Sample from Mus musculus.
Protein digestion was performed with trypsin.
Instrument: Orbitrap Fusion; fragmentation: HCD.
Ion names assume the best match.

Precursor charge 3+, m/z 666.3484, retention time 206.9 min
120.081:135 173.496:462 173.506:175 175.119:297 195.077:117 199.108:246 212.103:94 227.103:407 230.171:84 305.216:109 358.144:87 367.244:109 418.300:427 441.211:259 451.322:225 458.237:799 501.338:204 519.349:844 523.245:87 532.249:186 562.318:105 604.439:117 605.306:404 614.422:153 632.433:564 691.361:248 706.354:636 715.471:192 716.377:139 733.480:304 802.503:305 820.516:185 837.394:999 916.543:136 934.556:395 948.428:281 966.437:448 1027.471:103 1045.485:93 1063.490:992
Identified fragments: [(175.119, "y1"), (458.237, "y4"), (605.306, "y5"), (706.354, "y6"), (837.394, "y7"), (966.437, "y8"), (1063.490, "y9"), (532.249, "y9 2+"), (418.300, "b1"), (519.349, "b2"), (632.433, "b3"), (733.480, "b4"), (820.516, "b5"), (934.556, "b6"), (441.211, "y4-NH3"), (948.428, "y8-H2O"), (1045.485, "y9-H2O"), (523.245, "y9-H2O 2+"), (501.338, "b2-H2O"), (614.422, "b3-H2O"), (715.471, "b4-H2O"), (802.503, "b5-H2O"), (916.543, "b6-H2O"), (604.439, "a3"), (199.108, "PE-CO internal"), (212.103, "NP internal"), (227.103, "PE internal"), (358.144, "PEM internal"), (120.081, "Imm-F"), (305.216, "tag ion")]
Ranked matches:
#1 (+304.21)-LTITSNPEMTFPGER - very high
Calculated monoisotopic mass: 1996.0260 Da; Bonds covered: 12 of 14; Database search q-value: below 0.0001; Precursor neutral mass: 1996.023 Da; Residues the ladder does not order: P12-E14